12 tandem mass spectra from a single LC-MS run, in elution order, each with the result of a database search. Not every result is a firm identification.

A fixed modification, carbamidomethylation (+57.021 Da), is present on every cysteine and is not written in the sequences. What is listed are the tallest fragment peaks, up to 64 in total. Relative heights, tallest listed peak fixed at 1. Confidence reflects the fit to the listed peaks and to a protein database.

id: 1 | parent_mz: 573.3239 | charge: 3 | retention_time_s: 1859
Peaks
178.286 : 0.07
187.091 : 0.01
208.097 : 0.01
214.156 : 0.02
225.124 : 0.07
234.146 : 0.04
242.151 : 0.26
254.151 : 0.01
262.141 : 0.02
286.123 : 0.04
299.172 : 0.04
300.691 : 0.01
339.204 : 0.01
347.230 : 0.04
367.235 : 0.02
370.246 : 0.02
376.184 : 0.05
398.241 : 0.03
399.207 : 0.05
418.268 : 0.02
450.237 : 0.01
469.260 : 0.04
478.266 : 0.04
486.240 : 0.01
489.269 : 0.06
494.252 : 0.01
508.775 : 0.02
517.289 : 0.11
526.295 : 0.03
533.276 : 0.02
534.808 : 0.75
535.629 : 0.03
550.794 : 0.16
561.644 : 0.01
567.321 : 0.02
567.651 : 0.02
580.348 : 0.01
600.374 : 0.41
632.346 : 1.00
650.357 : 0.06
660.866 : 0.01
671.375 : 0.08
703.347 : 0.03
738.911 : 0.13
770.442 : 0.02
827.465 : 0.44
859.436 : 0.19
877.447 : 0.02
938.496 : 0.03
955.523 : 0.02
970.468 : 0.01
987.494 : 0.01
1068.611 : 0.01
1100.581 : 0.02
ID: VLNAM(ox)GTGVQLLSKE(me)K (30%) / VLNAM(ox)GTGVQLLSK(me)EK (5%)
The fragments leave the site open.
Peak annotations, assuming the first: 300.691: y5-H2O++; 370.246: a4; 398.241: b4; 418.268: y3; 567.321: parent-H2O+++; 567.651: parent-NH3+++; 600.374: y5-H2O; 660.866: y12++; 703.347: b7; 859.436: b9; 970.468: b10-NH3; 987.494: b10; 1100.581: b11

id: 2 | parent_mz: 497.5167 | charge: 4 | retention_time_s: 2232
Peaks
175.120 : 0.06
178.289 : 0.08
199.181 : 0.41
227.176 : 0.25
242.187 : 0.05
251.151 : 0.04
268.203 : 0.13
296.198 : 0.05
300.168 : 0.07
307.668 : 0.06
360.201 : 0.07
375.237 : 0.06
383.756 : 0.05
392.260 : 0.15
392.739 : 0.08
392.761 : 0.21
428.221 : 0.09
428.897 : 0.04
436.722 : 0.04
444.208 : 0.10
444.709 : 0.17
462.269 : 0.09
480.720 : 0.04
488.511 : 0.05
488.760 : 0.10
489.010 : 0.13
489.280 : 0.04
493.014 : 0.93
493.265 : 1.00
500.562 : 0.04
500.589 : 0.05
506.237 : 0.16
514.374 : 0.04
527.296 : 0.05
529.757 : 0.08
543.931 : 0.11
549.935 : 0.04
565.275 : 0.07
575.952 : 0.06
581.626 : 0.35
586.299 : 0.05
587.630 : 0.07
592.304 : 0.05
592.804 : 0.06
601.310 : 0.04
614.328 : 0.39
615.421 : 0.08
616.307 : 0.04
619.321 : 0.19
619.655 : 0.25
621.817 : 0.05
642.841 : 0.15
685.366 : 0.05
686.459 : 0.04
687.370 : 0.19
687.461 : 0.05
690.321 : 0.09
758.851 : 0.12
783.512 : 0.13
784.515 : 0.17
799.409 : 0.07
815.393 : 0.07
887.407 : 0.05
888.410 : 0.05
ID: ILILHADHEQNAST(-h2o)STVR (25%)
Peak annotations: 175.120: y1; 199.181: a2; 227.176: b2; 251.151: internal-LH; 307.668: y6-H2O++; 375.237: y3; 428.897: b11+++; 462.269: y4; 493.014: parent-H2O++++; 493.265: parent-NH3++++; 527.296: y5-H2O; 549.935: y15+++; 587.630: y16+++; 614.328: y6-H2O; 642.841: b11++; 685.366: y7-H2O; 690.321: y13-H2O++; 758.851: y14-H2O++; 799.409: y8-H2O; 815.393: y15-H2O++

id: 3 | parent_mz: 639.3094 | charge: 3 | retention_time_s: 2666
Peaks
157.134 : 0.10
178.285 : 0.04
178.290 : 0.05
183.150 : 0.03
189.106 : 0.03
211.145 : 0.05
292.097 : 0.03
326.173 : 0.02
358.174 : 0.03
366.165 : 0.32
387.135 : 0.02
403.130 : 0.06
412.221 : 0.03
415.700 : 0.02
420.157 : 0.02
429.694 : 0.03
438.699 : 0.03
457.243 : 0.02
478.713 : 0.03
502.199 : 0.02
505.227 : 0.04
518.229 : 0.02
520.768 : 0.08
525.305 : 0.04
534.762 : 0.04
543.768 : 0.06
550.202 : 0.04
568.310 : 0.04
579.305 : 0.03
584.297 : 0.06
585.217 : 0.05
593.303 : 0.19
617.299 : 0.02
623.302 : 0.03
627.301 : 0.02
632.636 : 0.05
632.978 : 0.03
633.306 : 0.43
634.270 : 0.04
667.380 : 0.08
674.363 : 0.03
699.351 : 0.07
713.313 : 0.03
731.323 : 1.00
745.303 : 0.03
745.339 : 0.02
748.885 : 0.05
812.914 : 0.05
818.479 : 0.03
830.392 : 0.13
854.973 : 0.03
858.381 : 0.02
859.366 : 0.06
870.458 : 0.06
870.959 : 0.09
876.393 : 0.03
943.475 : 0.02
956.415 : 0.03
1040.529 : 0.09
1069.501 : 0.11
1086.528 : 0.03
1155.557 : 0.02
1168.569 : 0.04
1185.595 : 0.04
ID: QM(diox)QVGGKDPLVPEENDK (90%)
Mods: dioxidation on M2 | Bond coverage: 10 of 16 | Protein match: DNA-directed RNA polymerase subunit omega (rpoZ, P0A802) | Residues: 29-45 | Residues the ladder does not order: Q1-M2, G5-K7, E14-K17
Peak annotations: 183.150: internal-PL-CO; 211.145: internal-PL; 292.097: b2; 326.173: internal-DPL; 358.174: y3-H2O; 366.165: y6++; 403.130: b3-NH3; 415.700: y7++; 420.157: b3; 429.694: b8-H2O++; 438.699: b8++; 478.713: b9-NH3++; 502.199: b4-NH3; 505.227: y4; 520.768: y9++; 534.762: b10-H2O++; 543.768: b10++; 584.297: b11-H2O++; 585.217: internal-PEEND; 593.303: b11++; 633.306: parent-H2O+++; 634.270: y5; 699.351: y13++; 713.313: y6-H2O; 731.323: y6; 748.885: y14++; 812.914: y15++; 830.392: y7; 858.381: b8-H2O; 859.366: b8-NH3; 876.393: b8; 943.475: y8; 956.415: b9-NH3; 1040.529: y9; 1069.501: b10-NH3; 1086.528: b10; 1155.557: y10; 1168.569: b11-NH3; 1185.595: b11

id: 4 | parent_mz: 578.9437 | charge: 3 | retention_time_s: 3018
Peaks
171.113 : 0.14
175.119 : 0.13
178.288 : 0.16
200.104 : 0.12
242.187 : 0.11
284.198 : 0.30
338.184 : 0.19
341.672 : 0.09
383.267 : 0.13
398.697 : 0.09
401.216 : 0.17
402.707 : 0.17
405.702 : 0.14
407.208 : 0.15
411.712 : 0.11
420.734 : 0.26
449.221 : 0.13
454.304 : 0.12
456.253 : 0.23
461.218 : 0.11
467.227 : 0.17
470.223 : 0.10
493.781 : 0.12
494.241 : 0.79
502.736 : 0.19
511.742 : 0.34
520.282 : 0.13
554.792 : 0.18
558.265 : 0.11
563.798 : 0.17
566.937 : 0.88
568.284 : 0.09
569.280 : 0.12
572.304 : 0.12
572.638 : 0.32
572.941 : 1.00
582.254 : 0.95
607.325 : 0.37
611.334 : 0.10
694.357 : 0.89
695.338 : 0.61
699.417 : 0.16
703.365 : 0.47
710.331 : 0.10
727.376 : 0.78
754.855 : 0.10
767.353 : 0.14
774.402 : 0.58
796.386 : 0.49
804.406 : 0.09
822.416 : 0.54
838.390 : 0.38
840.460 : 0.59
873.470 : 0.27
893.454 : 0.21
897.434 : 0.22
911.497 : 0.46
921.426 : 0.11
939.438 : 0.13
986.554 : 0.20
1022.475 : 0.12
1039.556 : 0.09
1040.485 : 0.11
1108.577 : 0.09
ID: GE(me)LHCVGATTLDEYR (80%)
Peak annotations: 175.119: y1; 338.184: y2; 398.697: y6++; 449.221: y7++; 461.218: b9-H2O++; 467.227: y3; 470.223: b9++; 511.742: b10-H2O++; 568.284: b11-H2O++; 572.941: parent-H2O+++; 582.254: y4; 695.338: y5; 710.331: b6; 767.353: b7; 796.386: y6; 838.390: b8; 897.434: y7; 921.426: b9-H2O; 939.438: b9; 1022.475: b10-H2O; 1040.485: b10

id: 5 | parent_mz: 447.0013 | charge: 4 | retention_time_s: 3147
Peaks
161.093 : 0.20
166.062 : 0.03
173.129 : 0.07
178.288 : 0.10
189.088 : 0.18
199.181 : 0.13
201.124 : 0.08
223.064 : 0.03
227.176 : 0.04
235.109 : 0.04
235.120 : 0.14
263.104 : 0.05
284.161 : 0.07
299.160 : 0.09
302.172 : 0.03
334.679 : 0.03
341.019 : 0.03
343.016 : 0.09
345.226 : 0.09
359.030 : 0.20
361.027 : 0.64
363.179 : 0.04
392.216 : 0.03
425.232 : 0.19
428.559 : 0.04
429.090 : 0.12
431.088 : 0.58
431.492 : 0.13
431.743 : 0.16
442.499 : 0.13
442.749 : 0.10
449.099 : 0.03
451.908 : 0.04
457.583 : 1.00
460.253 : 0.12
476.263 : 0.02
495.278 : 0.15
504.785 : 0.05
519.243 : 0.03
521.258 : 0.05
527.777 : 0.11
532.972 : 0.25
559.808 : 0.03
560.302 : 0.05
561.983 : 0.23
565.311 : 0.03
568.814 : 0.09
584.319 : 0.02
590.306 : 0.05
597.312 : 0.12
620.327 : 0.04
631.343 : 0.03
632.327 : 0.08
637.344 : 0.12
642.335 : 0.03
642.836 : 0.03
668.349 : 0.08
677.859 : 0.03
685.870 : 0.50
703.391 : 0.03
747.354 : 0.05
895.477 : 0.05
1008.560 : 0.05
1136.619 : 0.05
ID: TSLIPHQLNIAHDVGR(me) (65%) / TSLIPHQLNIAHD(me)VGR (20%)
The fragments leave the site open.
Protein match: RNA polymerase-associated protein RapA (rapA, P60241) | Residues: 152-167
Peak annotations, assuming the first: 161.093: a2; 173.129: internal-SL-CO; 189.088: b2; 199.181: internal-LI-CO; 201.124: internal-SL; 227.176: internal-LI; 235.120: internal-PH; 284.161: b3-H2O; 299.160: y5++; 302.172: b3; 334.679: y6++; 345.226: y3; 363.179: internal-PHQ; 425.232: y11+++; 442.499: parent-H2O++++; 442.749: parent-NH3++++; 457.583: y12+++; 460.253: y4; 476.263: internal-IPHQ; 495.278: y13+++; 504.785: y9++; 532.972: y14+++; 559.808: y10-H2O++; 560.302: y10-NH3++; 561.983: y15+++; 568.814: y10++; 590.306: internal-PHQLN; 597.312: y5; 637.344: y11++; 668.349: y6; 685.870: y12++; 703.391: internal-PHQLNI; 895.477: y8; 1008.560: y9; 1136.619: y10

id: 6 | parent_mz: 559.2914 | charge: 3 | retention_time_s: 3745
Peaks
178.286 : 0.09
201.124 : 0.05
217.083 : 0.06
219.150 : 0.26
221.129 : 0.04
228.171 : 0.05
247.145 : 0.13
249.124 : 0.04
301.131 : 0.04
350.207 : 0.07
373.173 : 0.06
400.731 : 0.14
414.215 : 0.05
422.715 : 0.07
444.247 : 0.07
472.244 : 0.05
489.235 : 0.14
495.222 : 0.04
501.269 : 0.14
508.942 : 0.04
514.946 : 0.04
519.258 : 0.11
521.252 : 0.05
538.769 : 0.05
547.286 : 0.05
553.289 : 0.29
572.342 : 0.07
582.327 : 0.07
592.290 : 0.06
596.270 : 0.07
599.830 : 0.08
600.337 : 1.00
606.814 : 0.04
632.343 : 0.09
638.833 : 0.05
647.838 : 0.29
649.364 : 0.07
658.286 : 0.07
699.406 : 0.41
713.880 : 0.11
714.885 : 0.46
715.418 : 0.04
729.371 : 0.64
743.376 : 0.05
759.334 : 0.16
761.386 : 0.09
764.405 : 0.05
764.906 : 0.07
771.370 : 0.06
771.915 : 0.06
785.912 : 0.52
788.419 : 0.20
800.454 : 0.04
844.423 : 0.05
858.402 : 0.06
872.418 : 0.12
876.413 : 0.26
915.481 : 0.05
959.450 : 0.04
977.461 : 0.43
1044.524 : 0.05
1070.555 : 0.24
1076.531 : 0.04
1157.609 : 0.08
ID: no reliable match

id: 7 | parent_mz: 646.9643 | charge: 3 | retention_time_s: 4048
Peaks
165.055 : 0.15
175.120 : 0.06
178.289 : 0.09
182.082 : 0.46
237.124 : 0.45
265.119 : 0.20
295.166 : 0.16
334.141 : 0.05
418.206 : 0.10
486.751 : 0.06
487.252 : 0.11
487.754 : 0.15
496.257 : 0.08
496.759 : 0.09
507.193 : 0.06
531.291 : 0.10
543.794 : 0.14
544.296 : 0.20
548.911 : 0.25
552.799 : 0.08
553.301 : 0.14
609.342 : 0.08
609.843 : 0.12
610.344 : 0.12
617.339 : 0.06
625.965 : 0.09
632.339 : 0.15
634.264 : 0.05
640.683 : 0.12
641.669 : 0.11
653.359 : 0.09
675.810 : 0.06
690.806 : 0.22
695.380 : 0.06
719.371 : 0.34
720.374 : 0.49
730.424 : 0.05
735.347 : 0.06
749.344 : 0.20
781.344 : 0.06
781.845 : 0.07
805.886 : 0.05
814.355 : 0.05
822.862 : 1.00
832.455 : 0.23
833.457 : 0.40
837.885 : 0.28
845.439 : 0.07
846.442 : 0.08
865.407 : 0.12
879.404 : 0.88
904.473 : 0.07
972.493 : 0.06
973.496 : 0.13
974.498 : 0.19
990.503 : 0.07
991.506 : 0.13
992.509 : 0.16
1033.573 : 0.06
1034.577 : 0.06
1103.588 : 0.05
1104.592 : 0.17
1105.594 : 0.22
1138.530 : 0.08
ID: TYLNGDHVTHPDFM(ox)LY (90%)
Mods: oxidation on M14 | Bond coverage: 7 of 15 | Protein match: Glutathione S-transferase class-mu 26 kDa isozyme (P08515) | Residues: 141-156 | Residues the ladder does not order: T1-Y2, N4-H10, P11-D12
Peak annotations: 182.082: y1; 237.124: a2; 265.119: b2; 295.166: y2; 507.193: internal-PDFM(ox); 675.810: b12++; 749.344: b13++; 781.344: y13++; 781.845: y13++ isotope; 805.886: y14-CH4SO++; 814.355: b14-NH3++; 822.862: b14++; 837.885: y14++; 879.404: b15++; 1138.530: b10

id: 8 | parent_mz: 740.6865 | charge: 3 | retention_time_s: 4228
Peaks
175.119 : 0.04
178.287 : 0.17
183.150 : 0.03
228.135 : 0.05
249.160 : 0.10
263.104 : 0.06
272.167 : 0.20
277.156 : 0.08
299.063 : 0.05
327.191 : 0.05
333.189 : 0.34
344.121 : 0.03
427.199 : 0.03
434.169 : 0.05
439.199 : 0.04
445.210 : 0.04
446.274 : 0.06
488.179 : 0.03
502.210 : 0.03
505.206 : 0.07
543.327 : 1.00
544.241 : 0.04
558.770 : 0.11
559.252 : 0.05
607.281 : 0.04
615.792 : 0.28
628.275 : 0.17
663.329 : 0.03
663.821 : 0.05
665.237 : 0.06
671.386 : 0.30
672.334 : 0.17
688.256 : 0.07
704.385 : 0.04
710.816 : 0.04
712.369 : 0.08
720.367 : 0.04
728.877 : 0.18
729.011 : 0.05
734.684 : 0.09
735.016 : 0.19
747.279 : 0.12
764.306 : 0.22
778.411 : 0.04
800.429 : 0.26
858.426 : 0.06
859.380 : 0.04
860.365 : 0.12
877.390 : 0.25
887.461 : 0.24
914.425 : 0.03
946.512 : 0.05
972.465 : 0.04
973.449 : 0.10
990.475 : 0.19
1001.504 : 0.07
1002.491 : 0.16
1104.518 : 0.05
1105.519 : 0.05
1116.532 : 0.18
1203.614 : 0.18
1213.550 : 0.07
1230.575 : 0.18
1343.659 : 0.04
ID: FDGNACVLLNNN(deam)SEQPIGTR (55%) / FDGNACVLLNN(deam)NSEQPIGTR (40%)
The fragments leave the site open.
Protein match: Large ribosomal subunit protein uL14 (rplN, P0ADY5) | Residues: 79-98
Peak annotations, assuming the first: 175.119: y1; 228.135: internal-LN; 263.104: b2; 272.167: y5++; 327.191: y6-H2O++; 333.189: y3; 344.121: internal-NNN(deam); 434.169: b4; 446.274: y4; 488.179: b5-NH3; 505.206: b5; 543.327: y5; 558.770: y10++; 607.281: y11-NH3++; 615.792: y11++; 663.329: y12-H2O++; 663.821: y12-NH3++; 665.237: b6; 671.386: y6; 672.334: y12++; 720.367: y13-NH3++; 728.877: y13++; 734.684: parent-H2O+++; 735.016: parent-NH3+++; 747.279: b7-NH3; 764.306: b7; 778.411: y14++; 800.429: y7; 858.426: y15++; 859.380: b8-H2O; 860.365: b8-NH3; 877.390: b8; 887.461: y8; 972.465: b9-H2O; 973.449: b9-NH3; 990.475: b9; 1002.491: y9; 1104.518: b10; 1105.519: b10 isotope; 1116.532: y10; 1213.550: y11-NH3; 1230.575: y11; 1343.659: y12

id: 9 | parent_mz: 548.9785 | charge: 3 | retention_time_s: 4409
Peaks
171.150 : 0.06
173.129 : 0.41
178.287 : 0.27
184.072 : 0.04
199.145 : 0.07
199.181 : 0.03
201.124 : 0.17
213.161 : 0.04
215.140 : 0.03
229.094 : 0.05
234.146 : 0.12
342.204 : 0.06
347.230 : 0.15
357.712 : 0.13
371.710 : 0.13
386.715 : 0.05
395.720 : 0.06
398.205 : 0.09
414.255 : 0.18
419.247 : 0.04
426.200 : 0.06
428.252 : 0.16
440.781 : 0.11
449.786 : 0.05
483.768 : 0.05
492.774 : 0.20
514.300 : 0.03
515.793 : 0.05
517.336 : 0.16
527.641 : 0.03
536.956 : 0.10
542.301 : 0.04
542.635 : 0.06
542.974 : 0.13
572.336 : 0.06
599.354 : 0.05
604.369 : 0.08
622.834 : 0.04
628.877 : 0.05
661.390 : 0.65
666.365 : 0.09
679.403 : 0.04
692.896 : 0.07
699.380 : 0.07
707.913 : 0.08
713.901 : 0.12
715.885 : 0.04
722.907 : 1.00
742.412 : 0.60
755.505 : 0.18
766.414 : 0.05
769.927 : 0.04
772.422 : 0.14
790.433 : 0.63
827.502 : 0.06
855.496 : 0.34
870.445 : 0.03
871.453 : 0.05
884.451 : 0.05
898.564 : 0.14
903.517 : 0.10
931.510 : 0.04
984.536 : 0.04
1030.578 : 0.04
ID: SLLREE(me)IEGSGILSK (80%)
Peak annotations: 173.129: a2; 201.124: b2; 234.146: y2; 347.230: y3; 371.710: b6++; 386.715: y8-H2O++; 395.720: y8++; 419.247: b7-H2O++; 428.252: b7++; 483.768: b8-H2O++; 492.774: b8++; 517.336: y5; 542.974: parent-H2O+++; 599.354: b5; 604.369: y6; 661.390: y7; 666.365: y12++; 713.901: y13-H2O++; 722.907: y13++; 742.412: b6; 772.422: y8-H2O; 790.433: y8; 827.502: a7; 855.496: b7; 903.517: y9; 984.536: b8

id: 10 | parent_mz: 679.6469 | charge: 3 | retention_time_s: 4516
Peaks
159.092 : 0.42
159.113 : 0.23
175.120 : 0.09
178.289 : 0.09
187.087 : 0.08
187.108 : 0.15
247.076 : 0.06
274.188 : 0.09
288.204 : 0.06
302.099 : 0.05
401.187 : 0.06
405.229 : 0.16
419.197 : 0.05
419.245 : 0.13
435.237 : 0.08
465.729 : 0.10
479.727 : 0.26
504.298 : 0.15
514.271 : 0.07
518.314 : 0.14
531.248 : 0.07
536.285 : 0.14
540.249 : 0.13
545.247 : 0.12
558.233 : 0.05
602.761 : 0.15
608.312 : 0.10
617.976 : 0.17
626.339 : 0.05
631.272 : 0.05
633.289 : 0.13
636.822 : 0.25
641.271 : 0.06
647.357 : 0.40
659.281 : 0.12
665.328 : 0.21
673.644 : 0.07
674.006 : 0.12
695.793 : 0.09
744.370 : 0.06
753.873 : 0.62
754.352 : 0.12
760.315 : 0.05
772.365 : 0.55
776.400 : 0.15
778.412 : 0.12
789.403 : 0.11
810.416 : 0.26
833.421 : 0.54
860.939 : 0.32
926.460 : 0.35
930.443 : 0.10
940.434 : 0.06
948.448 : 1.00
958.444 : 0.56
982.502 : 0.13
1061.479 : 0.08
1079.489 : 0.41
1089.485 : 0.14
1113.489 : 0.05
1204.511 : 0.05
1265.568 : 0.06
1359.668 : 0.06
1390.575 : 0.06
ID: AGHEYTLWMDGEE(me)VMVR (75%)
Peak annotations: 159.092: immonium W; 175.120: y1; 247.076: internal-MD; 274.188: y2; 302.099: internal-DGE; 405.229: y3; 479.727: b8++; 504.298: y4; 531.248: y9-H2O++; 540.249: y9++; 545.247: b9++; 558.233: b5; 602.761: b10++; 631.272: b11++; 633.289: y10++; 641.271: b6-H2O; 647.357: y5; 659.281: b6; 673.644: parent-H2O+++; 695.793: b12++; 744.370: a7; 754.352: b7-H2O; 772.365: b7; 776.400: y6; 833.421: y7; 930.443: y8-H2O; 940.434: b8-H2O; 948.448: y8; 958.444: b8; 1061.479: y9-H2O; 1079.489: y9; 1089.485: b9; 1204.511: b10; 1265.568: y10; 1390.575: b12

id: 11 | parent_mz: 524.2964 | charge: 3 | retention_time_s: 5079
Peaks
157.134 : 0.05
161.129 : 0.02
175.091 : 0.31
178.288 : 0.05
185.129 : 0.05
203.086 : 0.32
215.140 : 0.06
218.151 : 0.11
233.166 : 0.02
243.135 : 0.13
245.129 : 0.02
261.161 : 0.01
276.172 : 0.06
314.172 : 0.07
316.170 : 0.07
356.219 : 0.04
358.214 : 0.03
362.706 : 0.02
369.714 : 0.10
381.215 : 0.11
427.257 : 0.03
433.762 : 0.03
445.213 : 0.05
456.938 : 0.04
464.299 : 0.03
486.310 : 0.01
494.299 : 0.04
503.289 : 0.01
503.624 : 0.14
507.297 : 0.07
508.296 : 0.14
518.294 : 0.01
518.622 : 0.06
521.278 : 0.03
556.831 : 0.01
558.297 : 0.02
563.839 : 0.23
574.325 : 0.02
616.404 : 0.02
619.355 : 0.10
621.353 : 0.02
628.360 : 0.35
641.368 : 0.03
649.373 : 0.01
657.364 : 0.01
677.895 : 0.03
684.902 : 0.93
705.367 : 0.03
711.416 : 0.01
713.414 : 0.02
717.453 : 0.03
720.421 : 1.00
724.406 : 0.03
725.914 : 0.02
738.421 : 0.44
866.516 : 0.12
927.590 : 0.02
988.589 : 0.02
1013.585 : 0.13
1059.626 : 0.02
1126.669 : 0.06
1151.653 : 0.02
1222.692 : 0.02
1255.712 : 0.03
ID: none found

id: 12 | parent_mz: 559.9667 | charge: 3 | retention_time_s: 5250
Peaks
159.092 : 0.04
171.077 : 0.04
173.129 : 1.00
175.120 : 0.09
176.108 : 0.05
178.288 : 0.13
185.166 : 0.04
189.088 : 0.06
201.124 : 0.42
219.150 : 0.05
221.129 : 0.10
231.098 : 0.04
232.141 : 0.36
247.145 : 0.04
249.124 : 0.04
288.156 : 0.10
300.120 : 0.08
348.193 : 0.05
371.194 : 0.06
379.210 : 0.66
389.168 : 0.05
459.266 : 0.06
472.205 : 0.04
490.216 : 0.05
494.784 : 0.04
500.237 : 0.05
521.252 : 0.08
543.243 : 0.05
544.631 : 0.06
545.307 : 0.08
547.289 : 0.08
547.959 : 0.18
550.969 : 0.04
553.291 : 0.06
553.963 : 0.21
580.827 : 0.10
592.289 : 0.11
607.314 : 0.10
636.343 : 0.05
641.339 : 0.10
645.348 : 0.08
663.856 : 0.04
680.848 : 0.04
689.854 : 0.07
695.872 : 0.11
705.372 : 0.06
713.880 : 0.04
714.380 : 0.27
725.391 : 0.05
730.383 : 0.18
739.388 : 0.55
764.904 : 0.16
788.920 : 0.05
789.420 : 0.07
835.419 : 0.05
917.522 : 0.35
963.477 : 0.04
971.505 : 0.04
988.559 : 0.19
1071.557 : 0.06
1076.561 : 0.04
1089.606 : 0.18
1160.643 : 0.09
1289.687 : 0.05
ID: SLSTEATAKIVS(-h2o)EFGR (50%) / SLSTEATAKIVSE(-h2o)FGR (35%)
The fragments leave the site open.
Protein match: Small ribosomal subunit protein uS15 (rpsO, Q8X9M2) | Residues: 2-17
Peak annotations, assuming the first: 171.077: internal-ST-H2O; 173.129: a2; 175.120: y1; 189.088: internal-ST; 201.124: b2; 231.098: internal-TE; 232.141: y2; 288.156: b3; 371.194: b4-H2O; 379.210: y3; 389.168: internal-STEA; 459.266: y8++; 494.784: y9++; 500.237: b5-H2O; 545.307: y10++; 553.963: parent-H2O+++; 580.827: y11++; 636.343: y12-H2O++; 641.339: b13-H2O++; 645.348: y12++; 695.872: y13++; 730.383: y14-H2O++; 739.388: y14++; 789.420: y7; 917.522: y8; 988.559: y9; 1089.606: y10; 1160.643: y11; 1289.687: y12

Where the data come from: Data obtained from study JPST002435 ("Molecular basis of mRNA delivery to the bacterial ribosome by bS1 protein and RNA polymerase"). The biological source of the sample is Escherichia coli. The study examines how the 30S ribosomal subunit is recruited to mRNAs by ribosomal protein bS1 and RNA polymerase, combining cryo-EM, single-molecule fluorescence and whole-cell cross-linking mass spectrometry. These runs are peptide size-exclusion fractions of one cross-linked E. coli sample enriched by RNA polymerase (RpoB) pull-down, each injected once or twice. Sample details: fraction: peptide SEC fraction 10. The digestion used trypsin. Fragmentation: HCD; instrument: Orbitrap Fusion Lumos.